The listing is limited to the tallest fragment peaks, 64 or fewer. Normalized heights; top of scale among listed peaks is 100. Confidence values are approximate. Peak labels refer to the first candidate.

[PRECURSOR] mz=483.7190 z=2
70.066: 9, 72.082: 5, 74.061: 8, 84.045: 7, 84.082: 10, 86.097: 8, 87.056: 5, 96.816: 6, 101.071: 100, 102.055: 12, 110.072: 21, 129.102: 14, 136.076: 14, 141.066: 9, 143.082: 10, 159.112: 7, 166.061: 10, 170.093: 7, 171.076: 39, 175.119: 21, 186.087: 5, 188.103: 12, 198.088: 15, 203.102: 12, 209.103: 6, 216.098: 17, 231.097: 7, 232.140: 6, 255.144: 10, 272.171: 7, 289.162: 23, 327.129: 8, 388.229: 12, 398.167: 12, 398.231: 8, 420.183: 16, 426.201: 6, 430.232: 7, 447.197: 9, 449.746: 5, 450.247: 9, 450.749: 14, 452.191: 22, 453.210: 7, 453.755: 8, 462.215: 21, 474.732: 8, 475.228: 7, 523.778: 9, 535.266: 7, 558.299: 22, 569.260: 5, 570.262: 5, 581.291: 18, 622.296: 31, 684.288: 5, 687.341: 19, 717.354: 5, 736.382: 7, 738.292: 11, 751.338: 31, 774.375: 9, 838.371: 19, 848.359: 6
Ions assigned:
175.119	y1 +R
232.140	y2 +G
289.162	y3 +G
388.229	y4 +V
535.266	y5 +M[Oxidation]
622.296	y6 +S
751.338	y7 +E
838.371	y8 +S
216.098	b2 +[Carbamidomethyl]-AS
558.299	y6-CH4SO
687.341	y7-CH4SO
774.375	y8-CH4SO
198.088	b2-H2O
327.129	b3-H2O
101.071	a1
188.103	a2
72.082	V immonium
84.045	E-H2O immonium
102.055	E immonium
Peptide candidates:
1. [Carbamidomethyl]-ASESM[Oxidation]VGGR, probable, 85%
Modifications: carbamidomethylation on the N-terminus and oxidation on M5 | Formula: C36H63N13O16S | Theoretical neutral mass: 965.4236 Da | Share of listed intensity explained: 45% | Bond coverage: 8 of 8 | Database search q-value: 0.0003 | Measured neutral mass: 965.423 Da | Residues the ladder does not order: none

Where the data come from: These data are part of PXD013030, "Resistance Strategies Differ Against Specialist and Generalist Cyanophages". Sample conditions: organism: Synechococcus; treatment: uninfected. The digestion used trypsin. Tandem mass spectra were obtained on Q Exactive by means of HCD fragmentation.